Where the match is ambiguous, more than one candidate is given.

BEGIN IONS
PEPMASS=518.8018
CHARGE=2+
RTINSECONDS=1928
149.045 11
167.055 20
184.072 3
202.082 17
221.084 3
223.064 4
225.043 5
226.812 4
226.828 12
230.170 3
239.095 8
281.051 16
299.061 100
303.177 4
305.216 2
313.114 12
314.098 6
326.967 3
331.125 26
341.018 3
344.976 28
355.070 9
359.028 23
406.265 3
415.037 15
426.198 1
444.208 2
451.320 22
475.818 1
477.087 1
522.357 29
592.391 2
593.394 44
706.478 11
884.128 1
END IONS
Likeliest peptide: NSEIAAK[TMTpro]
Confidence: 85%
Not ruled out: NSELAAK[TMTpro], probability 15%
The sequence fits with Ile and with Leu.
Modified residues: a TMTpro tag on K7; Calculated mass: 1035.5885 Da; Mass error: +0.5 ppm; Matched intensity: 38%; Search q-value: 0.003; Measured neutral mass: 1035.589 Da; Order taken from the database: N1-S2
Fragment annotation (best match): 184.072 is b2-H2O; 202.082 is b2; 305.216 is cleaved tag; 313.114 is b3-H2O; 314.098 is b3-NH3; 331.125 is b3; 426.198 is b4-H2O; 444.208 is b4; 451.320 is y1; 522.357 is y2; 593.394 is y3; 706.478 is y4

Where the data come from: Protease used: trypsin. Acquisition instrument: Orbitrap Fusion Lumos.